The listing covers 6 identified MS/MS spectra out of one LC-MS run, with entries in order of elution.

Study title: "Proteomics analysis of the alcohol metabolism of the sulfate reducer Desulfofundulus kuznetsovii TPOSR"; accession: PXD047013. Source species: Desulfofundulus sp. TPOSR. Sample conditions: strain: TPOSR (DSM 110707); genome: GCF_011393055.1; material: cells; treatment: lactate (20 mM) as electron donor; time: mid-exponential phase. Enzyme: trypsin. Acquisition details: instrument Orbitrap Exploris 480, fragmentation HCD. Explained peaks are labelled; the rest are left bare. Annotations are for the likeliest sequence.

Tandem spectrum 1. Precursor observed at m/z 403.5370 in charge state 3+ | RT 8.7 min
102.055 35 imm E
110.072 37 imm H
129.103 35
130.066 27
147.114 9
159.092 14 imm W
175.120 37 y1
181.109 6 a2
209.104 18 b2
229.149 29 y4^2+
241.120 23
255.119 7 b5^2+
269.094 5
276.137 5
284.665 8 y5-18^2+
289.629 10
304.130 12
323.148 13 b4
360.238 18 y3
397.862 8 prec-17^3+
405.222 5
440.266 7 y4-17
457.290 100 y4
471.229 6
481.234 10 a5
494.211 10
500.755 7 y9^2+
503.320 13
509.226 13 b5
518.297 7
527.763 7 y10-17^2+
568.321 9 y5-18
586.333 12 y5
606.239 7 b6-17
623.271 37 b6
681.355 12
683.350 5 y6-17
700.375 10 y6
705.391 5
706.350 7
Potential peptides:
1. HAGGWNEPGKR | 0.99
PTMs: none | Molecular formula: C52H77N19O15 | Precursor error: +3.7 ppm | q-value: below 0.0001 | Order not fixed by the main ion series: H1-A2, G9-K10

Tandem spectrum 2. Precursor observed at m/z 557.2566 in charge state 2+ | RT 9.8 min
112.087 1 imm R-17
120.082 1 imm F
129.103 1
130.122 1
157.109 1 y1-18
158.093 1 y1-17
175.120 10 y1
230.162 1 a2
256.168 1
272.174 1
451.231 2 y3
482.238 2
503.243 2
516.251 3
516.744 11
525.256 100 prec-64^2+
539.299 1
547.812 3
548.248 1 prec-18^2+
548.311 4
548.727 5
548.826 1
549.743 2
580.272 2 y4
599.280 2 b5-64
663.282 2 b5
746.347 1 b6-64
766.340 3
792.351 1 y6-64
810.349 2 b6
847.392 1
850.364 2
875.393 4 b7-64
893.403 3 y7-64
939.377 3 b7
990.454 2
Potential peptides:
1. RTM[Oxidation]EEFER | 0.90
PTMs: oxidation on M3 | Molecular formula: C45H72N14O17S | Precursor error: +5.9 ppm | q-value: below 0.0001 | Order not fixed by the main ion series: R1-E4

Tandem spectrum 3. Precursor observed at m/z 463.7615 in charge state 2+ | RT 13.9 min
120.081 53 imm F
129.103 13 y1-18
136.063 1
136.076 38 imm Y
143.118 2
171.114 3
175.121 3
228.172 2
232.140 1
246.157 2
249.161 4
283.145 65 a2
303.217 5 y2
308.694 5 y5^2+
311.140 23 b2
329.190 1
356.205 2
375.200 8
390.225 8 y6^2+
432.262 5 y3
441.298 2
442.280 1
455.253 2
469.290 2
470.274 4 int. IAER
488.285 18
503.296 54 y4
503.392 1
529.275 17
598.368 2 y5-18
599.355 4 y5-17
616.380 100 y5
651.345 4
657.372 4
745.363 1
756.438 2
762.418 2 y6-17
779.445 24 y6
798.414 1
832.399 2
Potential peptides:
1. FYIAERK | 0.99
PTMs: none | Molecular formula: C44H67N11O11 | Precursor error: +6.8 ppm | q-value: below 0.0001 | Order not fixed by the main ion series: R6-K7

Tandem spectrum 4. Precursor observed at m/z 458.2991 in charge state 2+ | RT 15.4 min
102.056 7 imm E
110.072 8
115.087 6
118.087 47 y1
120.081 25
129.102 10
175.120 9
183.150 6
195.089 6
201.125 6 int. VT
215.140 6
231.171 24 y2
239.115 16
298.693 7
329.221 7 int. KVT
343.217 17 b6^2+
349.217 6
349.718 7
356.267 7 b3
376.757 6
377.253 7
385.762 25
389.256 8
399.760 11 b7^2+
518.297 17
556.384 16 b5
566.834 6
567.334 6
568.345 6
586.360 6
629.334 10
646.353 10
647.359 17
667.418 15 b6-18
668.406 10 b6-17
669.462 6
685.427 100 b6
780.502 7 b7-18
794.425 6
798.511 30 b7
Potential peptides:
1. KKVTVEIV | 0.95
PTMs: none | Molecular formula: C42H78N10O12 | Precursor error: +3.9 ppm | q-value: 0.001 | Order not fixed by the main ion series: K1-V3, T4-V5

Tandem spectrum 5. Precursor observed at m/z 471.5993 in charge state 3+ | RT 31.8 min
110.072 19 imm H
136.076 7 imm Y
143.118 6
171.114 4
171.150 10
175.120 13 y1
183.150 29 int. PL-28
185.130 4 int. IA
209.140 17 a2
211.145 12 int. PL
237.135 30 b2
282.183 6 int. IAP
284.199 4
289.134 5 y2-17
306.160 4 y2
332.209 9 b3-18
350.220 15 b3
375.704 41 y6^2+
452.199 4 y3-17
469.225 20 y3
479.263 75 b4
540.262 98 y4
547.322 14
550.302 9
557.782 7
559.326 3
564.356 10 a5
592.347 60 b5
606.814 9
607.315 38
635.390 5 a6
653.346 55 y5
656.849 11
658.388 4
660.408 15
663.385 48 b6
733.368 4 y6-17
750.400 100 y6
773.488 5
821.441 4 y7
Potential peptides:
1. HVIEIAPLAYMR | 0.99
PTMs: none | Molecular formula: C65H105N17O16S | Precursor error: +8.1 ppm | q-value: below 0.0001 | Order not fixed by the main ion series: H1-V2

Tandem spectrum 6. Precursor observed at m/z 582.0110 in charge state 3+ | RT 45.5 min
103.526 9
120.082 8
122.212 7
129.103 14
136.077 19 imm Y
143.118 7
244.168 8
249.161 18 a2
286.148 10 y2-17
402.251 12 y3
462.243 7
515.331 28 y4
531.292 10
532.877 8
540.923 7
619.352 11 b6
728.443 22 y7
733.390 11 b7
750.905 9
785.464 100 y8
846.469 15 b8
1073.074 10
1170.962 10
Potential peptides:
1. YIASLANLLGGGVIVQR | 0.90
PTMs: none | Molecular formula: C79H134N22O22 | Precursor error: +3.9 ppm | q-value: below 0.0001 | Order not fixed by the main ion series: Y1-A6, G11-V13, V15-R17